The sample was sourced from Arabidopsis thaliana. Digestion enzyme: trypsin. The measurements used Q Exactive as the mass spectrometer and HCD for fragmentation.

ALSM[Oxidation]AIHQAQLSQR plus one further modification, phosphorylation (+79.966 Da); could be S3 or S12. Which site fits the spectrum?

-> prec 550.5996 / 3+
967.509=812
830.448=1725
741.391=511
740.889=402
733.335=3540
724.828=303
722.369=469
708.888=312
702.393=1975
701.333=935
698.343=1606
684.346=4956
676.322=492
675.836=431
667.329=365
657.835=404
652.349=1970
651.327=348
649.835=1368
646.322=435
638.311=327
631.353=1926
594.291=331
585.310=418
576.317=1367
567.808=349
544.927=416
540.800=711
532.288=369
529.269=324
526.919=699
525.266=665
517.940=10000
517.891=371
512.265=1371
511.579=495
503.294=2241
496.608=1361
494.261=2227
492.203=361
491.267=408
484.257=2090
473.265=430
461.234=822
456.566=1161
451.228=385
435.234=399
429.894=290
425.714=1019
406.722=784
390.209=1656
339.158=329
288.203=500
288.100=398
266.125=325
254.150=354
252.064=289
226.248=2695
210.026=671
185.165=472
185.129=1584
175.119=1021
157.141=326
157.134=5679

Modified at S3: ALS[Phospho]M[Oxidation]AIHQAQLSQR. Agreement with y8++ at 484.257, y4 at 503.294 and y6 at 702.393 is found for S3 but not for S12.

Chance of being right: 99%
Labelled peaks: precursor-H3PO4+++ 517.940, a2 157.134, y12-H3PO4++ 684.346, y12++ 733.335, y4 503.294, y8++ 484.257, y6 702.393, y5 631.353, y7 830.448, y3 390.209, b2 185.129, y11++ 649.835, y10++ 576.317, y1 175.119, b8-H3PO4++ 425.714, y12-CH4SO++ 701.333, b9-H3PO4++ 461.234, y8 967.509, y7-H2O++ 406.722, y9++ 540.800, y13+++ 526.919, b10-H3PO4++ 525.266, y13-H3PO4++ isotope 741.391, b7-H3PO4 722.369, b6-H3PO4 585.310, precursor-NH3+++ 544.927, y13-H3PO4++ 740.889, y9-NH3++ 532.288, b3-H3PO4 254.150, y10-NH3++ 567.808, internal HQ 266.125, precursor-CH4SO+++ 529.269, y12-NH3++ 724.828